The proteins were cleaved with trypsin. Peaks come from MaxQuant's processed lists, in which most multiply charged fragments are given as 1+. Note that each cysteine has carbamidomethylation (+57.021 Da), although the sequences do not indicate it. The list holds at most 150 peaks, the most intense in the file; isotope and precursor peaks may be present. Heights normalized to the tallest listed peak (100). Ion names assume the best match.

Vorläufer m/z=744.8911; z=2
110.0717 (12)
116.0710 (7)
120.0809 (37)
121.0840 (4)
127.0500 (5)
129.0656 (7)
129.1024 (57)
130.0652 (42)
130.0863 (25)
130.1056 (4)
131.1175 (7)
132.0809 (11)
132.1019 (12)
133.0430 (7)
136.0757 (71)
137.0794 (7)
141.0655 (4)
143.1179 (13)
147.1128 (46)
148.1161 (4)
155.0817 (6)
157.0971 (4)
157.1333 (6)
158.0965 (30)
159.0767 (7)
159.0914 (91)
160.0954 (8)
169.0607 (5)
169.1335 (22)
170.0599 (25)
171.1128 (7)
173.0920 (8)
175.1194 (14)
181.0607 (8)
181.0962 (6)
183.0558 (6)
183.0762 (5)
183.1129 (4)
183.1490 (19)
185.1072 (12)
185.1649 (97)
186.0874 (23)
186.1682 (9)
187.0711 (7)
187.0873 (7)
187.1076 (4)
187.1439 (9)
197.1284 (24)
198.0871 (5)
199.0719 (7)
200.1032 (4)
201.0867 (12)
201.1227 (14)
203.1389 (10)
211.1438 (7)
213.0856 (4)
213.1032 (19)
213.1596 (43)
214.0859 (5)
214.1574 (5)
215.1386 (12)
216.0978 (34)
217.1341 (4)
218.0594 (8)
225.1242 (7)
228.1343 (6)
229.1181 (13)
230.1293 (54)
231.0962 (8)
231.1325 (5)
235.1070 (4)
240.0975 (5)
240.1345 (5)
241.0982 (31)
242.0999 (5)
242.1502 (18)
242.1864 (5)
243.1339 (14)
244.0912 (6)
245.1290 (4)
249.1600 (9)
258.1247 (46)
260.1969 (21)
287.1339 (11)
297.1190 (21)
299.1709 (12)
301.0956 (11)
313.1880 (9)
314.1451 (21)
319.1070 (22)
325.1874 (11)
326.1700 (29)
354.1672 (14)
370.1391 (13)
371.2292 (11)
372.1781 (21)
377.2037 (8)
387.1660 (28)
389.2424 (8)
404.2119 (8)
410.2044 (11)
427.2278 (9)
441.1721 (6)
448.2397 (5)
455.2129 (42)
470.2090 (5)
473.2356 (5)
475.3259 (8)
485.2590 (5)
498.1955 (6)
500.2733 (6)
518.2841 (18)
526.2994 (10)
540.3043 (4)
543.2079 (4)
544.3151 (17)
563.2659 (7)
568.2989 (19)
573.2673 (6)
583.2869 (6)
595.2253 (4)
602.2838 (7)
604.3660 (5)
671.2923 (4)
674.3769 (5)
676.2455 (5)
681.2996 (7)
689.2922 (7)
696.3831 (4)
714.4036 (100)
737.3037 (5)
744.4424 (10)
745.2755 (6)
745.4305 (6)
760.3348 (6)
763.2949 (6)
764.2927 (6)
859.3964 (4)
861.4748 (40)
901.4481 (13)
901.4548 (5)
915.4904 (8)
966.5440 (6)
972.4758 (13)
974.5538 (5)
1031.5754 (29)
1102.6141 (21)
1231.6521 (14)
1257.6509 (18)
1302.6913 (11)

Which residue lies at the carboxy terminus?
Lysine, i.e. K.

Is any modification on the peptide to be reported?
None.

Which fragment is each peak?
120.0809 imm(F)
121.0840 imm(F) M+1
129.1024 y1-H2O
130.0863 y1-NH3
130.1056 y1-H2O M+1
147.1128 y1
148.1161 y1 M+1
159.0914 imm(W)
160.0954 imm(W) M+1
230.1293 a2
231.1325 a2 M+1
242.1502 AGL internal
242.1864 y2-H2O
258.1247 b2
260.1969 y2
326.1700 PVE internal
354.1672 EEL-H2O internal
371.2292 y3-H2O
372.1781 EEL internal
387.1660 b3
389.2424 y3
455.2129 PVEE internal
500.2733 y4-H2O
518.2841 y4
568.2989 PVEEL internal
696.3831 y6-H2O
714.4036 y6
861.4748 y7
974.5538 y8
1031.5754 y9
1102.6141 y10
1231.6521 y11
1302.6913 y12

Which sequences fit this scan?
* WAEAGLFPVEELK (99%)